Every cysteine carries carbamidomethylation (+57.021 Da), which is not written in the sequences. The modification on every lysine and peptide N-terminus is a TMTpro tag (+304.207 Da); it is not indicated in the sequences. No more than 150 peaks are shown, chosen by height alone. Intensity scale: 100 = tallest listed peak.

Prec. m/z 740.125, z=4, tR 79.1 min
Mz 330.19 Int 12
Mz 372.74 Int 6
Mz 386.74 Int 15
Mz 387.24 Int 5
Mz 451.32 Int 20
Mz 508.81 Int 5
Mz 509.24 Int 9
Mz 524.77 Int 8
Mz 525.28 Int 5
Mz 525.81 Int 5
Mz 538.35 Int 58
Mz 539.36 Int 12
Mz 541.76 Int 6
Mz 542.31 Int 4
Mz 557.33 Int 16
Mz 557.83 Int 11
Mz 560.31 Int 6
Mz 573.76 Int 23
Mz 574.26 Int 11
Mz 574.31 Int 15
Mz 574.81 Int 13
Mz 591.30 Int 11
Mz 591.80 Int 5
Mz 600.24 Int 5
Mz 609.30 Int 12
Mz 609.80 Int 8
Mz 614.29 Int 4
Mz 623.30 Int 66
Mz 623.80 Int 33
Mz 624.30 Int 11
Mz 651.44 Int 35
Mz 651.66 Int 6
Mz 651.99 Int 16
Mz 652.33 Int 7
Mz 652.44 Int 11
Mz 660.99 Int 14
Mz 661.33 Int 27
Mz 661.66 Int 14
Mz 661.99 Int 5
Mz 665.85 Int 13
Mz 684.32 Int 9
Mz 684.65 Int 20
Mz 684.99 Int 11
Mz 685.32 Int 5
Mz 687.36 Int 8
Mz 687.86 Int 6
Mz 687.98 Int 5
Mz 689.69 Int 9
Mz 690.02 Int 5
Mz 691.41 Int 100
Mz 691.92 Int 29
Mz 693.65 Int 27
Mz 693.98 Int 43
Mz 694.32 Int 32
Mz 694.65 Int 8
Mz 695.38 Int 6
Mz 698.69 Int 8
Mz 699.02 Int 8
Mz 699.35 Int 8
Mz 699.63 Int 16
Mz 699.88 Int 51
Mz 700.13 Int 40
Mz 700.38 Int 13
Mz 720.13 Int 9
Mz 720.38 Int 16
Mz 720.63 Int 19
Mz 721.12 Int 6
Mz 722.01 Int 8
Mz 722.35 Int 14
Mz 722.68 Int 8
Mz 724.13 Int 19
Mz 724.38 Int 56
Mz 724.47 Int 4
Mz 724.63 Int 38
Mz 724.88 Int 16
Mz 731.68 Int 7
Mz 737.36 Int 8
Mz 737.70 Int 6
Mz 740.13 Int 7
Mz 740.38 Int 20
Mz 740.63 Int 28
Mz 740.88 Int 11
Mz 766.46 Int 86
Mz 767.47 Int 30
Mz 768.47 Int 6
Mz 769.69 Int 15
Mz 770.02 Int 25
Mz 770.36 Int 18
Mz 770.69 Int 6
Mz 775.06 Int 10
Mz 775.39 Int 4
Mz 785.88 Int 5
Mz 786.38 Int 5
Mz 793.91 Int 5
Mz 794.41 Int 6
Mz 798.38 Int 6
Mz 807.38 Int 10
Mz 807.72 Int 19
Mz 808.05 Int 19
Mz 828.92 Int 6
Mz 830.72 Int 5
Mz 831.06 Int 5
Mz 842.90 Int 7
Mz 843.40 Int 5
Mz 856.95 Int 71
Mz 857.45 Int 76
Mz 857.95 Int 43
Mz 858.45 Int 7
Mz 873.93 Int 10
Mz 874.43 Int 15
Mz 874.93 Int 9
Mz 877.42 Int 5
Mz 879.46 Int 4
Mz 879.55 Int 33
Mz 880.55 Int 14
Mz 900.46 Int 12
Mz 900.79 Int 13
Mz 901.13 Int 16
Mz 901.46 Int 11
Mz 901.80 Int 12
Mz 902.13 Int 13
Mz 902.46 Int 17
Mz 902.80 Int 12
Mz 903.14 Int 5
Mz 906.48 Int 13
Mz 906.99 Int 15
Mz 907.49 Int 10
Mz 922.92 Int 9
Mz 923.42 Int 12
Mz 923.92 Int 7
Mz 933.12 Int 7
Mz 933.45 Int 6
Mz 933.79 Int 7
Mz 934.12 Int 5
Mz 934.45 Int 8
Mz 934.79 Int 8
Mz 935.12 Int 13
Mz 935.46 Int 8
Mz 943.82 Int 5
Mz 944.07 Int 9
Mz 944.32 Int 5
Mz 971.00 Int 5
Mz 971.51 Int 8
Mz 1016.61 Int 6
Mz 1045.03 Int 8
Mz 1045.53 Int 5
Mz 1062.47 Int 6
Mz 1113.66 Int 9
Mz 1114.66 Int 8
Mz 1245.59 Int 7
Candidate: RES(ph)IM(ox)EVPEVNCPHIDISK
Certainty: 99%
Lower-ranked matches: nothing close
Theoretical neutral mass: 2956.4685 Da | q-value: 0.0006 | Source protein: Inner membrane complex protein 1g, putative (PF3D7_0525800, Q8I3K7) | Protein positions: 153-171 | Organism: Plasmodium falciparum | Precursor neutral mass: 2956.471 Da | Residues the ladder does not order: R1-M5, P8-V10
Peak labels: 330.19: b3-H3PO4++, 386.74: b4-H3PO4++, 387.24: b4-H3PO4++ isotope, 451.32: y1, 508.81: y6++, 509.24: b5++, 524.77: b6-H3PO4++, 525.28: b6-H3PO4++ isotope, 538.35: y2, 539.36: y2 isotope, 557.33: y7++, 557.83: y7++ isotope, 573.76: b6++, 574.26: b6++ isotope, 574.31: b7-H3PO4++, 574.81: b7-H3PO4++ isotope, 600.24: PEVNC internal, 614.29: b7-H2O++, 623.30: b7++, 623.80: b7++ isotope, 624.30: b7++ 2nd isotope, 651.44: y3, 687.36: b9-H3PO4++, 687.86: b9-H3PO4++ isotope, 693.65: b14+++, 693.98: b14+++ isotope, 694.32: b14+++ 2nd isotope, 694.65: b14+++ 3rd isotope, 724.13: precursor-CH4SO++++, 724.38: precursor-CH4SO++++ isotope, 724.63: precursor-CH4SO++++ 2nd isotope, 724.88: precursor-CH4SO++++ 3rd isotope, 740.13: precursor++++, 740.38: precursor++++ isotope, 740.63: precursor++++ 2nd isotope, 740.88: precursor++++ 3rd isotope, 766.46: y4, 767.47: y4 isotope, 768.47: y4 2nd isotope, 769.69: b16+++, 770.02: b16+++ isotope, 770.36: b16+++ 2nd isotope, 770.69: b16+++ 3rd isotope, 785.88: b10++, 786.38: b10++ isotope, 793.91: b11-H3PO4++, 794.41: b11-H3PO4++ isotope, 807.38: b17+++, 807.72: b17+++ isotope, 808.05: b17+++ 2nd isotope, 842.90: b11++, 843.40: b11++ isotope, 856.95: y12++, 857.45: y12++ isotope, 857.95: y12++ 2nd isotope, 858.45: y12++ 3rd isotope, 873.93: b12-H3PO4++, 874.43: b12-H3PO4++ isotope, 874.93: b12-H3PO4++ 2nd isotope, 879.55: y5, 880.55: y5 isotope, 906.48: y13++, 906.99: y13++ isotope, 907.49: y13++ 2nd isotope, 922.92: b12++, 923.42: b12++ isotope, 923.92: b12++ 2nd isotope, 971.00: y14++, 971.51: y14++ isotope, 1016.61: y6, 1113.66: y7, 1114.66: y7 isotope, 1245.59: b7

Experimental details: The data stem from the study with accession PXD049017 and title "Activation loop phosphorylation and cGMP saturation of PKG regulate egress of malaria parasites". Taxonomy: Plasmodium falciparum 3D7. Saponin-lysed schizonts, urea extraction, LysC/trypsin digestion, TMTpro 18-plex labelling, SMOAC (TiO2 and Fe-NTA) phosphopeptide enrichment, high-pH reversed-phase fractionation; nanoLC on 50 cm EASY-Spray column, Orbitrap DDA with HCD MS2 and SPS MS3. Sample details: strain: 3D7; material: schizonts; treatment: compound 2 for 2 h then washout for 15 min; extract: phosphopeptides (SMOAC TiO2 and Fe-NTA), high pH reversed-phase fraction; tmt mix: PKG-GFP control, pkg T695A and pkg T695E lines (rapamycin treated), 3 biological x 2 technical replicates; fraction: 4. Peptides were produced with trypsin as the protease. MS/MS on Orbitrap Eclipse, fragmentation by CID.